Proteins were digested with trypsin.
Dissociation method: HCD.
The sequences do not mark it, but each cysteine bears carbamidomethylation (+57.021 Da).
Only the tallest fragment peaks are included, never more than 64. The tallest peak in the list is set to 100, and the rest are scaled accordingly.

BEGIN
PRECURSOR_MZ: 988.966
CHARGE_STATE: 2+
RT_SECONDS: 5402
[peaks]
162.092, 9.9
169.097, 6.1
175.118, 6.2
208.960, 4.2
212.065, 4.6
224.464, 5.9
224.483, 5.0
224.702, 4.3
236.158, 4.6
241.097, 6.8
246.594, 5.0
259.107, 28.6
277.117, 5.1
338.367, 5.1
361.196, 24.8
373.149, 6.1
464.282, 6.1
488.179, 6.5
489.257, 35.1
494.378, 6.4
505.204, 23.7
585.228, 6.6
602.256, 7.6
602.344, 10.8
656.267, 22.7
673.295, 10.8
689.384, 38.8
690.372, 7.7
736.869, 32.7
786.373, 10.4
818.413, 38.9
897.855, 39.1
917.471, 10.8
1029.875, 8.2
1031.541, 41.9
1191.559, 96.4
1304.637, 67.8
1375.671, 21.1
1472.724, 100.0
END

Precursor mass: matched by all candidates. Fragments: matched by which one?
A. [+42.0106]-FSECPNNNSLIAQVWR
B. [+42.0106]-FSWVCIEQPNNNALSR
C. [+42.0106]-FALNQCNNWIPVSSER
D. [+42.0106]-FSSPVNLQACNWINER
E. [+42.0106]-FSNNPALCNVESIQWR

E.

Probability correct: 99%
Peak identities: 162.092 -> a1, 169.097 -> int. PA, 175.118 -> y1, 259.107 -> b2-H2O, 277.117 -> b2, 361.196 -> y2, 373.149 -> b3-H2O, 488.179 -> b4-NH3, 489.257 -> y3, 505.204 -> b4, 585.228 -> b5-NH3, 602.256 -> b5, 602.344 -> y4, 656.267 -> b6-NH3, 673.295 -> b6, 736.869 -> y12++, 786.373 -> b7, 818.413 -> y6, 917.471 -> y7, 1031.541 -> y8, 1191.559 -> y9, 1304.637 -> y10, 1375.671 -> y11, 1472.724 -> y12